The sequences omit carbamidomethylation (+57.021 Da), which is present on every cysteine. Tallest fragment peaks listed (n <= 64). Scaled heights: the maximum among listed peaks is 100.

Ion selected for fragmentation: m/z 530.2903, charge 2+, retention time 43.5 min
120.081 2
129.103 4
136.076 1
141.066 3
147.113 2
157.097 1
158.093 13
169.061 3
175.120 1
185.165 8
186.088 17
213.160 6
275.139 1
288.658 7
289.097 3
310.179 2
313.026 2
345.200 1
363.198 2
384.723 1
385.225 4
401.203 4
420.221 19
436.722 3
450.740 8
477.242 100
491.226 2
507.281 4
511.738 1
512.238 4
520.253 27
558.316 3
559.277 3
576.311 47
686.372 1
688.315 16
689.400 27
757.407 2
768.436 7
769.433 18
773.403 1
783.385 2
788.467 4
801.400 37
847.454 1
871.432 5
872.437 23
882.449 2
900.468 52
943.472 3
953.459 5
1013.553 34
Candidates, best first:
1. [Carbamyl]-DLVLVGGSTR, probability 45%
2. [Carbamyl]-DIVLVGGSTR, probability 45%
Leucine and isoleucine cannot be told apart here.
Measured neutral mass: 1058.566 Da
Marked peaks for the first candidate: 129.103 internal VG-CO | 157.097 internal VG | 158.093 y1-NH3 | 175.120 y1 | 185.165 internal LV-CO | 213.160 internal LV | 288.658 y6++ | 345.200 y7++ | 363.198 y3 | 420.221 y4 | 477.242 y5 | 559.277 y6-NH3 | 576.311 y6 | 689.400 y7 | 788.467 y8

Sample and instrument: Sample from Homo sapiens. Fragment ions were generated by HCD.